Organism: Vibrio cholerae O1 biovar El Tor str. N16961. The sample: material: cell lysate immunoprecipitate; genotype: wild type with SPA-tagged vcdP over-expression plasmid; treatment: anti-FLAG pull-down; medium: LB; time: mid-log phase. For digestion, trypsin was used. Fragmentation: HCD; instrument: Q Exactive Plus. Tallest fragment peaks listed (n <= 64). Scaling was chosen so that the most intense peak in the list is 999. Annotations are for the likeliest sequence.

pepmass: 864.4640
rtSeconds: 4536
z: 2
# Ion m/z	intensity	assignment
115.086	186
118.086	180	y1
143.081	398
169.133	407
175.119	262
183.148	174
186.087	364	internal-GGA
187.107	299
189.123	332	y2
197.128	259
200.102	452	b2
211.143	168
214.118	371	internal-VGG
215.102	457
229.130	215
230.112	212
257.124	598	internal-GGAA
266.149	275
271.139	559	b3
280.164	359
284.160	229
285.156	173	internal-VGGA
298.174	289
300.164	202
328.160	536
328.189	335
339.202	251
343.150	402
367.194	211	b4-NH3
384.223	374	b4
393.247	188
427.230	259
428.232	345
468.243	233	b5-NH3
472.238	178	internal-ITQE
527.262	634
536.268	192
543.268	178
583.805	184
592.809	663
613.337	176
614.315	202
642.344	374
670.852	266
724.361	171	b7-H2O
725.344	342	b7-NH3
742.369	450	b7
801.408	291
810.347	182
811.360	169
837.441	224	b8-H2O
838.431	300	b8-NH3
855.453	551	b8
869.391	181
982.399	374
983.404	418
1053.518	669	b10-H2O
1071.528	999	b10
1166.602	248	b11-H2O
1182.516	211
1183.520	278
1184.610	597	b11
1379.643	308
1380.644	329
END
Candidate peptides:
  QAAITQELSEIVGGAAAV (prob. 99%)
Elemental formula: C74H126N20O27
Precursor error: +1.9 ppm
Matched intensity: 41%
Protein: ATP synthase gamma chain (atpG, Q9KNH4)
Position in protein: 271-288
Neutral mass: 1726.913 Da
Stretches of unproven order: Q1-A2, T5-E7, S9-E10, V12-A16